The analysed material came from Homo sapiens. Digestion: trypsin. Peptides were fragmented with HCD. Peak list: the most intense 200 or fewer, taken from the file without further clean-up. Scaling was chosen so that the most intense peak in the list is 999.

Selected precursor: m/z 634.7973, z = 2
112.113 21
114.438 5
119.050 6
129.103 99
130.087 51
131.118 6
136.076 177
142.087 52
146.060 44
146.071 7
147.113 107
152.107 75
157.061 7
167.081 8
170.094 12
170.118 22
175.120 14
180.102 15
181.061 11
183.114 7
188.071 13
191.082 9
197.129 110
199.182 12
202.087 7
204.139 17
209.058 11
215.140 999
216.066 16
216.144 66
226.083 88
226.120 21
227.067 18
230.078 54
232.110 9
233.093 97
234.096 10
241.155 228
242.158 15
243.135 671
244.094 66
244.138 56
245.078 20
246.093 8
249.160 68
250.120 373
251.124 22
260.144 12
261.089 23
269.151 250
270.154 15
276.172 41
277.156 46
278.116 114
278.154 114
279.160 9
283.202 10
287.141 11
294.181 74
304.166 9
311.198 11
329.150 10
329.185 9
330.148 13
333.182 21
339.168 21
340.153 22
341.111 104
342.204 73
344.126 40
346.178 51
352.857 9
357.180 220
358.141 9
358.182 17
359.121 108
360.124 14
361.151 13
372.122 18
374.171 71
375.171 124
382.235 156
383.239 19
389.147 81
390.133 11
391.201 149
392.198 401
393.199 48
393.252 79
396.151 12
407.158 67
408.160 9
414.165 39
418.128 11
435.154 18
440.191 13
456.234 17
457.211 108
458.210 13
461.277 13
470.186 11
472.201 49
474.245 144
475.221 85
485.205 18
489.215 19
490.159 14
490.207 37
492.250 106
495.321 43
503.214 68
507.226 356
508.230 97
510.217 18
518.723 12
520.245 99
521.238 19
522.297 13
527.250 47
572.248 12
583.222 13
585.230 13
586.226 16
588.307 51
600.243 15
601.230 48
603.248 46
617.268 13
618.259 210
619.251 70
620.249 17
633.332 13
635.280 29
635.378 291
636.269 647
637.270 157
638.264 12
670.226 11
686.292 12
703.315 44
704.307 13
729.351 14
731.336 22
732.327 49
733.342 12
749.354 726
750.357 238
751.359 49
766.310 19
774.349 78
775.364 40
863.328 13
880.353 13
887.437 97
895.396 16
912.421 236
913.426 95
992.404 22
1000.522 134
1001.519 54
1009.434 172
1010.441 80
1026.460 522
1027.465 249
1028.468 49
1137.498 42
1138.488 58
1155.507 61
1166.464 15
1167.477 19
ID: LENYIQ(deam)DNMK (99%)
Monoisotopic mass: 1267.5755 Da
Mass error: +3.6 ppm
Intensity explained: 63%
Backbone bonds with an ion: 8 of 9
Order not shown by the fragments: I5-Q6
Identified fragments: 147.11 y1+, 278.15 y2+, 392.20 y3+, 507.23 y4+, 749.35 y6+, 912.42 y7+, 1026.46 y8+, 1155.51 y9+, 243.14 b2+, 357.18 b3+, 520.25 b4+, 129.10 y1-H2O+, 130.09 y1-NH3+, 260.14 y2-H2O+, 375.17 y3-NH3+, 489.22 y4-H2O+, 618.26 y5-H2O+, 619.25 y5-NH3+, 731.34 y6-H2O+, 732.33 y6-NH3+, 895.40 y7-NH3+, 1009.43 y8-NH3+, 1137.50 y9-H2O+, 1138.49 y9-NH3+, 339.17 b3-H2O+, 340.15 b3-NH3+, 503.21 b4-NH3+, 215.14 a2+, 329.19 a3+, 492.25 a4+, 226.08 int(EN-H2O), 230.08 int(DN), 244.09 int(EN), 245.08 int(Q(deam)D), 246.09 int(NM), 249.16 int(YI-CO), 250.12 int(NY-CO), 277.16 int(YI), 278.12 int(NY), 359.12 int(Q(deam)DN), 389.15 int(ENY-H2O), 391.20 int(NYI), 407.16 int(ENY), 490.16 int(Q(deam)DNM), 136.08 immonium Y, 216.14 a2+ iso1, 244.14 b2+ iso1, 251.12 int(NY-CO) iso1, 279.16 y2+ iso1, 358.18 b3+ iso1, 360.12 int(Q(deam)DN) iso1, 393.20 y3+ iso1, 408.16 int(ENY) iso1, 508.23 y4+ iso1, 620.25 y5-NH3+ iso1, 750.36 y6+ iso1, 751.36 y6+ iso2, 913.43 y7+ iso1, 1010.44 y8-NH3+ iso1, 1027.47 y8+ iso1, 1028.47 y8+ iso2